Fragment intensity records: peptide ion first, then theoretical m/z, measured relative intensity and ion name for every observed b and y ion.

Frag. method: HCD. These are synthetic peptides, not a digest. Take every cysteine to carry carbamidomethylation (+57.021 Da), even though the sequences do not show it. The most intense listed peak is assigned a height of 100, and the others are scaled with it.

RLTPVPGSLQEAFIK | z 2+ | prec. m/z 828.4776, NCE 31
147.1128 <35%> "y1"
260.1969 <36%> "y2"
371.2401 <10%> "b3"
404.7374 <4%> "b8++"
407.2653 <21%> "y3"
461.2794 <4%> "b9++"
478.3024 <20%> "y4"
525.3087 <14%> "b10++"
567.3613 <100%> "b5"
589.8300 <51%> "b11++"
607.3450 <8%> "y5"
625.3486 <44%> "b12++"
643.3611 <3%> "y12++"
698.8828 <14%> "b13++"
721.4355 <3%> "b7"
735.4036 <3%> "y6"
755.4248 <2%> "b14++"
808.4676 <14%> "b8"
921.5516 <25%> "b9"
1049.6102 <16%> "b10"
1089.5939 <23%> "y10"
1178.6528 <27%> "b11"
1249.6899 <46%> "b12"
1285.7151 <4%> "y12"
1396.7583 <56%> "b13"
1509.8424 <20%> "b14"

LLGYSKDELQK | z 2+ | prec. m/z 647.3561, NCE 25
147.1128 <16%> "y1"
227.1754 <28%> "b2"
275.1714 <6%> "y2"
284.1969 <15%> "b3"
388.2554 <8%> "y3"
424.2296 <2%> "y7++"
447.2602 <4%> "b4"
505.7613 <8%> "y8++"
510.2740 <1%> "b9++"
517.2980 <12%> "y4"
534.2720 <100%> "y9++"
574.3033 <3%> "b10++"
590.8140 <57%> "y10++"
632.3250 <8%> "y5"
662.3872 <3%> "b6"
760.4199 <9%> "y6"
777.4141 <6%> "b7"
847.4520 <31%> "y7"
906.4567 <7%> "b8"
1010.5153 <9%> "y8"
1019.5408 <11%> "b9"
1067.5367 <77%> "y9"
1147.5994 <13%> "b10"
1180.6208 <3%> "y10"

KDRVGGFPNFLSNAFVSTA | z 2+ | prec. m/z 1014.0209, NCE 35
191.1026 <40%> "y2"
244.1292 <8%> "b2"
278.1347 <18%> "y3"
377.2031 <5%> "y4"
400.2303 <16%> "b3"
486.2565 <17%> "b9++"
499.2987 <9%> "b4"
524.2715 <5%> "y5"
556.3202 <9%> "b5"
559.7907 <49%> "b10++"
595.3086 <9%> "y6"
613.3416 <14%> "b6"
616.3328 <37%> "b11++"
659.8488 <26%> "b12++"
709.3515 <8%> "y7"
716.8702 <46%> "b13++"
752.3888 <100%> "b14++"
760.4100 <74%> "b7"
825.9230 <34%> "b15++"
857.4628 <8%> "b8"
875.4572 <20%> "b16++"
918.9732 <3%> "b17++"
971.5057 <34%> "b9"
1118.5741 <27%> "b10"
1231.6582 <22%> "b11"
1318.6902 <5%> "b12"
1432.7332 <2%> "b13"

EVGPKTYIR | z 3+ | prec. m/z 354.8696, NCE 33
175.1190 <81%> "y1"
288.2030 <42%> "y2"
340.7081 <5%> "y5++"
389.2345 <16%> "y6++"
417.7452 <35%> "y7++"
451.2664 <48%> "y3"
552.3140 <100%> "y4"
680.4090 <64%> "y5"
777.4617 <3%> "y6"

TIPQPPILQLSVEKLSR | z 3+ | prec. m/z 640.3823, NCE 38
175.1190 <6%> "y1"
215.1390 <6%> "b2"
262.1510 <3%> "y2"
375.2350 <6%> "y3"
409.7402 <2%> "y7++"
503.3300 <13%> "y4"
530.3115 <3%> "y9++"
586.8535 <10%> "y10++"
632.3726 <14%> "y5"
643.3956 <4%> "y11++"
691.9219 <24%> "y12++"
731.4410 <13%> "y6"
740.4483 <100%> "y13++"
818.4730 <31%> "y7"
931.5571 <24%> "y8"
1059.6157 <20%> "y9"
1172.6997 <17%> "y10"
1285.7838 <5%> "y11"
1382.8365 <8%> "y12"
1479.8893 <6%> "y13"

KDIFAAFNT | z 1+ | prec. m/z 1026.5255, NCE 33
234.1084 <10%> "y2"
244.1292 <77%> "b2"
357.2133 <47%> "b3"
381.1768 <5%> "y3"
504.2816 <52%> "b4"
523.2511 <3%> "y5"
575.3188 <83%> "b5"
646.3559 <100%> "b6"
670.3195 <5%> "y6"
793.4243 <56%> "b7"
907.4672 <20%> "b8"

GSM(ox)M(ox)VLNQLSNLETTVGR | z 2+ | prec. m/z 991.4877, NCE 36
175.1190 <23%> "y1"
232.1404 <54%> "y2"
292.0962 <46%> "b3"
331.2088 <20%> "y3"
432.2565 <31%> "y4"
439.1316 <26%> "b4"
533.3042 <59%> "y5"
538.2000 <17%> "b5"
651.2841 <7%> "b6"
662.3468 <32%> "y6"
765.3270 <3%> "b7"
775.4308 <21%> "y7"
889.4738 <29%> "y8"
976.5058 <100%> "y9"
1089.5898 <66%> "y10"
1217.6484 <42%> "y11"
1331.6914 <83%> "y12"
1444.7754 <64%> "y13"
1543.8439 <14%> "y14"

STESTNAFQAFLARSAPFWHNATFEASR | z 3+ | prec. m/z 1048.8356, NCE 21
175.1190 <14%> "y1"
189.0870 <24%> "b2"
318.1296 <10%> "b3"
333.1881 <16%> "y3"
405.1616 <12%> "b4"
516.7465 <19%> "y9++"
609.7861 <8%> "y10++"
620.2522 <8%> "b6"
691.2893 <27%> "b7"
710.3468 <14%> "y6"
731.8467 <100%> "y12++"
767.3653 <6%> "y13++"
781.3839 <19%> "y7"
841.9103 <15%> "b16++"
888.9319 <15%> "y15++"
895.4268 <39%> "y8"
924.4504 <22%> "y16++"
966.4163 <8%> "b9"
980.9925 <14%> "y17++"
1032.4857 <50%> "y9"
1054.5267 <31%> "y18++"
1090.0453 <35%> "y19++"
1125.5399 <22%> "b20++"
1154.0745 <31%> "y20++"
1218.0800 <8%> "b22++"
1218.5651 <29%> "y10"
1227.6088 <45%> "y21++"
1263.1273 <18%> "y22++"
1320.1488 <9%> "y23++"
1370.6726 <9%> "y24++"
1414.1886 <9%> "y25++"
1462.6863 <21%> "y12"
1682.8132 <12%> "b16"